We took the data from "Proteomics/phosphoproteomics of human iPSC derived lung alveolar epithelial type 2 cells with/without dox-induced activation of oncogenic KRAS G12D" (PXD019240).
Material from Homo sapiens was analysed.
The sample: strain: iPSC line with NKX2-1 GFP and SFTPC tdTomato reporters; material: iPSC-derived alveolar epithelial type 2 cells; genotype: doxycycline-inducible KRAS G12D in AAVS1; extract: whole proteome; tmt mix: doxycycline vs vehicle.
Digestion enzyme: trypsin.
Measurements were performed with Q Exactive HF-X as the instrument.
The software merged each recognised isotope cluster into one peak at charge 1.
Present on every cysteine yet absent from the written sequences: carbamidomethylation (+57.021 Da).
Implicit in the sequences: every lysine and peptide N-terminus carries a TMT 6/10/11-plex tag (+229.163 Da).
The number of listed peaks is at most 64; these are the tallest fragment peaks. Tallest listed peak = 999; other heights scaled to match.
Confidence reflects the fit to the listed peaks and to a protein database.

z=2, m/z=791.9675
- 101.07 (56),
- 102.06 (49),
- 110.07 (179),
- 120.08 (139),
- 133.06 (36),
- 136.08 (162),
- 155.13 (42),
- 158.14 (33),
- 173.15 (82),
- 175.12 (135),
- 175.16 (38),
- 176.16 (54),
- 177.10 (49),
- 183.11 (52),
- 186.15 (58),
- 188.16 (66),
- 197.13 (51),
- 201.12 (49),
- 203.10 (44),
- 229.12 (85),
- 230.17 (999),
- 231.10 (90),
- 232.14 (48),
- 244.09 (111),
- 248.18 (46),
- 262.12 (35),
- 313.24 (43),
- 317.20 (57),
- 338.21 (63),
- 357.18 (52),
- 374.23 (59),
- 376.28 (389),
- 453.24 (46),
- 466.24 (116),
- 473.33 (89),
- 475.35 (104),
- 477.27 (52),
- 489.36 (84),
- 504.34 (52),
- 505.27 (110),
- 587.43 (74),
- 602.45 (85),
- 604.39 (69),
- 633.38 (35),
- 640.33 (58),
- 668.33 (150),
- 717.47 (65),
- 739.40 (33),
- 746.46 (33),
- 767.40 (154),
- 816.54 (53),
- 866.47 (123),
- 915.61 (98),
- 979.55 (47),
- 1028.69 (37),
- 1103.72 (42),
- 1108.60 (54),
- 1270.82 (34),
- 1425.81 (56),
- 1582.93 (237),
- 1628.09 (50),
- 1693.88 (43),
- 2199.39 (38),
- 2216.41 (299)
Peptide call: SGMYVVIEVK (confidence 99%)
PTMs: only the fixed ones | Chemical formula: C67[13C]8H125N13[15N]2O19S | Theoretical neutral mass: 1581.9206 Da | Share of listed intensity explained: 51% | Cleavages seen: 9 of 9 | From protein: Gamma-glutamylcyclotransferase (GGCT, O75223) | Position in protein: 102-111 | Species: Homo sapiens | Residues whose order the peaks leave open: none
What each peak is: 102.06: E immonium; 136.08: Y immonium; 230.17: whole tag; 317.20: b1; 374.23: b2; 376.28: y1; 475.35: y2; 477.27: a3; 505.27: b3; 604.39: y3; 640.33: a4; 668.33: b4; 717.47: y4; 739.40: a5; 767.40: b5; 816.54: y5; 866.47: b6; 915.61: y6; 979.55: b7; 1108.60: b8; 1582.93: precursor